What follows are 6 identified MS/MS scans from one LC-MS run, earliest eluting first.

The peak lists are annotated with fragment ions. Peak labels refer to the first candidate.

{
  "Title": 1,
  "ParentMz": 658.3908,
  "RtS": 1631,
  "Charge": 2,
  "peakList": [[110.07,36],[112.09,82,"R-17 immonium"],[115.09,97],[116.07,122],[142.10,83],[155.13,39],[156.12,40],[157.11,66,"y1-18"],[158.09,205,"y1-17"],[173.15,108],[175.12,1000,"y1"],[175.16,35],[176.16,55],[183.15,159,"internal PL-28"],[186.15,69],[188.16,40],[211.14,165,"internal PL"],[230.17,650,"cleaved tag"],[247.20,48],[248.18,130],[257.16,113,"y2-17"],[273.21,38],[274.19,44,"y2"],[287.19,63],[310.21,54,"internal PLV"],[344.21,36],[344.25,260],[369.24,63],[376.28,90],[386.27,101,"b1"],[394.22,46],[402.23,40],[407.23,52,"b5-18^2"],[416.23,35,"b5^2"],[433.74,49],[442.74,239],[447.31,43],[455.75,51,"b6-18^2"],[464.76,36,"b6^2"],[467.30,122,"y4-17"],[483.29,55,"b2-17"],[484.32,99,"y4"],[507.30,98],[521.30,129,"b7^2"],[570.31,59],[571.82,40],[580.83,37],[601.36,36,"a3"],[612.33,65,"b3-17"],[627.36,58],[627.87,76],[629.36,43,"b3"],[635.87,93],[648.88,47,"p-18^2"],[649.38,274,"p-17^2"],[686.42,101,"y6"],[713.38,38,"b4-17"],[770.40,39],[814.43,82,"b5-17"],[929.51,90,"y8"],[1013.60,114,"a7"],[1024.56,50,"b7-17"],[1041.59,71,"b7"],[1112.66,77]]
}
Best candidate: (tmt)-RNETTPLVR isolated at M+1 99%
Chemical formula: C53[13C]4H100N17[15N]O17
Monoisotopic mass: 1313.7618 Da
Share of listed intensity explained: 63%
Observed mass: 1314.767 Da (M+1 peak)

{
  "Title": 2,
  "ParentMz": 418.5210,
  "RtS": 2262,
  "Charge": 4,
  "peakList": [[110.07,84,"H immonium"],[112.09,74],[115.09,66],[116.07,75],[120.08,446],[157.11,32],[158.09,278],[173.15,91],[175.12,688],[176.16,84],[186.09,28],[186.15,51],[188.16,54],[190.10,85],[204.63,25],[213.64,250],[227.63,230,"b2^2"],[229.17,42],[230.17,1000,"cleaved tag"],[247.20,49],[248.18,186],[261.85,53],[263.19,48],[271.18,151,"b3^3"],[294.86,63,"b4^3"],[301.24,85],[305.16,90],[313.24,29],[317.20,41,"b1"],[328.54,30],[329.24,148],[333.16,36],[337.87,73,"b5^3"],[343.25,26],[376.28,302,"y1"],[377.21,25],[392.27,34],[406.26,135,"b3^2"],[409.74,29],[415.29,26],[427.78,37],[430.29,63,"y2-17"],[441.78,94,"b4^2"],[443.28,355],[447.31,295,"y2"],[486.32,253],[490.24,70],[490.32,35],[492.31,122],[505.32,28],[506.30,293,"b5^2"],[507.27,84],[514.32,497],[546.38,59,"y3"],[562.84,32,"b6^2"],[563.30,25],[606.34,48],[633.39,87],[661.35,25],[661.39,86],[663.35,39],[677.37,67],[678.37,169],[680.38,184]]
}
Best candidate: (tmt)-SHK(tmt)AELVAK(tmt) isolated at M+1 99%
Chemical formula: C67[13C]12H135N16[15N]3O19
Monoisotopic mass: 1669.0495 Da
Share of listed intensity explained: 35%
Observed mass: 1670.055 Da (M+1 peak)

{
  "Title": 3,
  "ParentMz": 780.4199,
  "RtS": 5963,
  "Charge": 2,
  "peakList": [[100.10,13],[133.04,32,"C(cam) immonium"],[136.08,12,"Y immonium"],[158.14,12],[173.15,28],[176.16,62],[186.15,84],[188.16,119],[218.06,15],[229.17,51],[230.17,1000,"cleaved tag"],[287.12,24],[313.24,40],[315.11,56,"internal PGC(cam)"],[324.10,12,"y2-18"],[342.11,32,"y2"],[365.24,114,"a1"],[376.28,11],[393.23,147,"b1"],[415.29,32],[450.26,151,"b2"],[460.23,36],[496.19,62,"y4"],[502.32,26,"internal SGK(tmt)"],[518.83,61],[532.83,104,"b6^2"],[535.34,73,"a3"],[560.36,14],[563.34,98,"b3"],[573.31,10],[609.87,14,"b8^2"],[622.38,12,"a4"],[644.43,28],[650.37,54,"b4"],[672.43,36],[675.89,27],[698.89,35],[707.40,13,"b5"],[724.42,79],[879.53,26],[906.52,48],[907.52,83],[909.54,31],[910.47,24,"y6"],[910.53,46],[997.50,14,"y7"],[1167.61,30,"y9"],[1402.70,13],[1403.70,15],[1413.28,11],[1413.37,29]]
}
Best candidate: (tmt)-YGLSGK(tmt)PGC(cam)Y 99%
Chemical formula: C65[13C]8H112N14[15N]2O19S
Monoisotopic mass: 1558.8219 Da
Share of listed intensity explained: 65%
Observed mass: 1558.825 Da

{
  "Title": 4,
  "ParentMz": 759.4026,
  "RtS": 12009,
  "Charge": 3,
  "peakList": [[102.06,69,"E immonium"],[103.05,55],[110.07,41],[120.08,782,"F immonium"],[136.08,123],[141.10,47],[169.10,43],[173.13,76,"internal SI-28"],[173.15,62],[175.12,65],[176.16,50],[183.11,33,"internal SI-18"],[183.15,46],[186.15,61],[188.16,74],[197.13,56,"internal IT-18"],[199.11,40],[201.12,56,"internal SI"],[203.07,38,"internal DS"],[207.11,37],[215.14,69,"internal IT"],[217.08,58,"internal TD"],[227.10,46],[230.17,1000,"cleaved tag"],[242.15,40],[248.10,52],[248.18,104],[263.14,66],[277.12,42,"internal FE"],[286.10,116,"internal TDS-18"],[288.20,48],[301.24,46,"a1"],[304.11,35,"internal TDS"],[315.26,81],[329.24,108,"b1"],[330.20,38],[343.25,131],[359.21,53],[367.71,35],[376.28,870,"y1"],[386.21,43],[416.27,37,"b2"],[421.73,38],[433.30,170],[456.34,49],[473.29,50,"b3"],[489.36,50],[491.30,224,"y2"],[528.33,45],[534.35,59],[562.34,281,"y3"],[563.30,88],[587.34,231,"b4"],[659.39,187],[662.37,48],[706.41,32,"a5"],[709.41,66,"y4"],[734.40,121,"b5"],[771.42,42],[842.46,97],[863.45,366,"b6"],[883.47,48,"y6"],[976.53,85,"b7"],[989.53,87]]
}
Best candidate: (tmt)-VSGNFEITDSISSFADK(tmt) isolated at M+1 99%
Chemical formula: C95[13C]8H161N21[15N]2O34
Monoisotopic mass: 2274.1785 Da
Share of listed intensity explained: 67%
Observed mass: 2275.186 Da (M+1 peak)

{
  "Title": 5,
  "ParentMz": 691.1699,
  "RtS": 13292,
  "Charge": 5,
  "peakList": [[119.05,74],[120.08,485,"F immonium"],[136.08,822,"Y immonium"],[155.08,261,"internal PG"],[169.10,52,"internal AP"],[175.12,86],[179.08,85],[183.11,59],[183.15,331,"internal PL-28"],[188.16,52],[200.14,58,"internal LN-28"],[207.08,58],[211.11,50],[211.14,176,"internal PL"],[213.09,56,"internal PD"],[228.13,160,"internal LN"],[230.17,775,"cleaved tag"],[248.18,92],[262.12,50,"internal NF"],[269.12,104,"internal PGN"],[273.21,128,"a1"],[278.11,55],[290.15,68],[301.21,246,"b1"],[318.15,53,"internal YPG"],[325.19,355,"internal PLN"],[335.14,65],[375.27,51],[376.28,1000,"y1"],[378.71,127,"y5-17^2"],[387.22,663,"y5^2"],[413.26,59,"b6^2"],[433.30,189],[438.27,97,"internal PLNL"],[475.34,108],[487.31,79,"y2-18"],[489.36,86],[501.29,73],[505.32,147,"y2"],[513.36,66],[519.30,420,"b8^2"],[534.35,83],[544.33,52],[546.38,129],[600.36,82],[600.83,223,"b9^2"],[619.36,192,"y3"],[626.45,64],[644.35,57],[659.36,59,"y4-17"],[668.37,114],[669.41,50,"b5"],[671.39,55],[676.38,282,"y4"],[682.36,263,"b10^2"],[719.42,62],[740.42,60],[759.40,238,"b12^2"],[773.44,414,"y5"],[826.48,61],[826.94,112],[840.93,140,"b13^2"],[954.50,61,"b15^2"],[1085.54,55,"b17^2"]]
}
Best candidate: (tmt)-APSALRPDYYPGYLNFDPLNLAPGNEK(tmt) isolated at M+1 98%
Chemical formula: C154[13C]8H242N36[15N]2O45
Monoisotopic mass: 3449.8025 Da
Share of listed intensity explained: 79%
Observed mass: 3450.813 Da (M+1 peak)

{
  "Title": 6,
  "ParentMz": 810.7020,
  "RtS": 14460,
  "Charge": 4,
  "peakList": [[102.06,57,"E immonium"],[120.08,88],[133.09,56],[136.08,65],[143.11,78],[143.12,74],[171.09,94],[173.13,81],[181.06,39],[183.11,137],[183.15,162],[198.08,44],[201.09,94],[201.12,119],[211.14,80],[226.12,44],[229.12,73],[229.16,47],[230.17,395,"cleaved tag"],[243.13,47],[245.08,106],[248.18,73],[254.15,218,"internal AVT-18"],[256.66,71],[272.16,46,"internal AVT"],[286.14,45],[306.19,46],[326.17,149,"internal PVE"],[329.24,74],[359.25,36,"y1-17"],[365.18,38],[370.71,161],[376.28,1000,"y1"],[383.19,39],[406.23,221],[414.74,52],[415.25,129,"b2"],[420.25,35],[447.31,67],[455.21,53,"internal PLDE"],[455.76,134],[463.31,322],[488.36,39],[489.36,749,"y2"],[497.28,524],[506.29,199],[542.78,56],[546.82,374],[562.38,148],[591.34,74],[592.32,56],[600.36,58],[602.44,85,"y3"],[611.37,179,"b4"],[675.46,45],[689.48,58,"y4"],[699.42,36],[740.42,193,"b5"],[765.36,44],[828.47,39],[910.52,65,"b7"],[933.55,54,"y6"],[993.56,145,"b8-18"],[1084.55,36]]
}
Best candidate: (tmt)-NAPVEAVTVAVTVAESGAEAPLDESILK(tmt) isolated at M+1 90%
Chemical formula: C137[13C]8H242N32[15N]2O48
Monoisotopic mass: 3237.7750 Da
Share of listed intensity explained: 44%
Observed mass: 3238.779 Da (M+1 peak)

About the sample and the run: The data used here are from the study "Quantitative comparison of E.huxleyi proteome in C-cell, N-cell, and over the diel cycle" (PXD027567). The material is from Emiliania huxleyi. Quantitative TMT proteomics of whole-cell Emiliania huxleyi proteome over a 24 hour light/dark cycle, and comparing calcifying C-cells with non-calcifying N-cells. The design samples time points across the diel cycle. Peptides were generated by digestion with trypsin. Fragment spectra were generated by HCD and measured on Q Exactive HF.